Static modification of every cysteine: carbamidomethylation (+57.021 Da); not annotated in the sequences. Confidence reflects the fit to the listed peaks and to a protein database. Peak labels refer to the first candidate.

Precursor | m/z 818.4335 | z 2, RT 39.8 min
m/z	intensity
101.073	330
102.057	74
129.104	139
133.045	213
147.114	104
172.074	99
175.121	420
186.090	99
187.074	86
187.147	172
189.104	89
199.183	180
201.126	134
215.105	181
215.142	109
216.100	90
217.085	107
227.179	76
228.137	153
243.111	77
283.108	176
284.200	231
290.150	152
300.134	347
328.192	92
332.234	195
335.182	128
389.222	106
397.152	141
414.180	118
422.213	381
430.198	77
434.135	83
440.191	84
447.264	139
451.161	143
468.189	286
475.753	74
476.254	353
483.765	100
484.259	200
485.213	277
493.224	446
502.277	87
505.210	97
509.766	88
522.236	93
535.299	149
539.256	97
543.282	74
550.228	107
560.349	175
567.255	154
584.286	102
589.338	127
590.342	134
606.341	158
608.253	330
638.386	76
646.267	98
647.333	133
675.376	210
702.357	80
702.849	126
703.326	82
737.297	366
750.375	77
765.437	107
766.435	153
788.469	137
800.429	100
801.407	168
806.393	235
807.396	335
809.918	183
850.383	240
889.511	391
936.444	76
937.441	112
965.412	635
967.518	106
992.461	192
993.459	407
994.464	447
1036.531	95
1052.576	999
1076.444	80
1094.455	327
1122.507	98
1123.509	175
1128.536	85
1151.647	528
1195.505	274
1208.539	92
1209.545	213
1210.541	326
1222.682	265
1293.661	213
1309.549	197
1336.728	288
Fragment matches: y9 (1052.576); y10 (1151.647); y8 (889.511); b3 (300.134); imm. Q (101.073); y12 (1336.728); b5-NH3 (468.189); b5 (485.213); y11 (1222.682); y6 (675.376); y3 (332.234); prec-NH3++ (809.918); b3-NH3 (283.108); y5 (560.349); b6-NH3 (567.255); b4-NH3 (397.152); y4 (447.264); y1-H2O (129.104); y7 (788.469); b4 (414.180); y1 (147.114); b6 (584.286); b2 (172.074)
Proposed sequence: NGQNAVYTIDIDGKK, probability 99%
Formula: C70H114N20O25; Monoisotopic mass: 1634.8264 Da; Mass error: +15.9 ppm; Matched intensity: 31%; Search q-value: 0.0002; From protein: Large ribosomal subunit protein bL25 (rplY, A0AAW9JXA6); Measured neutral mass: 1634.852 Da; Residues the ladder does not order: N1-G2, G13-K14

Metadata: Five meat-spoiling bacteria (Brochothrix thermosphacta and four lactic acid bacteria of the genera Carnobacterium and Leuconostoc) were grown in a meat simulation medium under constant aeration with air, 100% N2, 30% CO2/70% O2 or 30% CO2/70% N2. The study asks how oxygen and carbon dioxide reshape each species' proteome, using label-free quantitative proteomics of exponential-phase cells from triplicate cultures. Conditions of this sample: material: bacterial cells; medium: meat simulation medium; time: exponential growth phase. The proteins had been digested by trypsin. MS instrument: Q Exactive HF-X | fragmentation: HCD.